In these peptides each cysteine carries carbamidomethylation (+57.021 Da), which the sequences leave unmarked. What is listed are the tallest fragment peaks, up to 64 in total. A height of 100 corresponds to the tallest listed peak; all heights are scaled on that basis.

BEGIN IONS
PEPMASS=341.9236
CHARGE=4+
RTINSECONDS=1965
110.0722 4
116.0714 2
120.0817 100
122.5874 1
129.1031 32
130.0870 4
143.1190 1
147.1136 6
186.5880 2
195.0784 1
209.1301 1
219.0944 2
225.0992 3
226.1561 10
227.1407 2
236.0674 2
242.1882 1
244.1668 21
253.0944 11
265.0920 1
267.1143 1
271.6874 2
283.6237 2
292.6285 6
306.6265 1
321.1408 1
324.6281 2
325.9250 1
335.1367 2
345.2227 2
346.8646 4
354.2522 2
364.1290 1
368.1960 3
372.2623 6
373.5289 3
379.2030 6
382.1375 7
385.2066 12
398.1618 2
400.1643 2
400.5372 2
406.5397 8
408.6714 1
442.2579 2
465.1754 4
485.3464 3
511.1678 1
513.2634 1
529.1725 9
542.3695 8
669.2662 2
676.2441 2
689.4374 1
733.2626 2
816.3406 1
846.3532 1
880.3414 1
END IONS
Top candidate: FDHEM(+15.99)FGLKPK
Conf.: 99%
PTMs: oxidation on M5
Elemental formula: C63H93N15O17S
Monoisotopic mass: 1363.6595 Da
Mass error: +4.3 ppm
Bond coverage: 9 of 10
Protein: Flavin-containing monooxygenase 5 (FMO5, P49326)
Position in protein: 265-275
Measured neutral mass: 1363.665 Da
Order not fixed by the main ion series: E4-M5
Peaks accounted for: 110.0722 (Imm-H), 120.0817 (Imm-F), 122.5874 (y2²⁺), 129.1031 (y1-H2O), 130.0870 (y1-NH3), 147.1136 (y1), 225.0992 (internal-DH-CO), 226.1561 (y2-H2O), 227.1407 (y2-NH3), 242.1882 (internal-LK), 244.1668 (y2), 253.0944 (internal-DH), 271.6874 (y5²⁺), 325.9250 (parent-CH4SO⁴⁺), 345.2227 (y6²⁺), 354.2522 (y3-H2O), 364.1290 (internal-DHE-H2O), 368.1960 (y9³⁺), 372.2623 (y3), 382.1375 (internal-DHE), 400.1643 (b3), 406.5397 (y10³⁺), 485.3464 (y4), 529.1725 (internal-DHEM(+15.99)), 542.3695 (y5), 676.2441 (b5), 689.4374 (y6), 816.3406 (b7-CH4SO), 880.3414 (b7)

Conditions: The material is from Homo sapiens. The digestion used trypsin. Fragmentation method: HCD.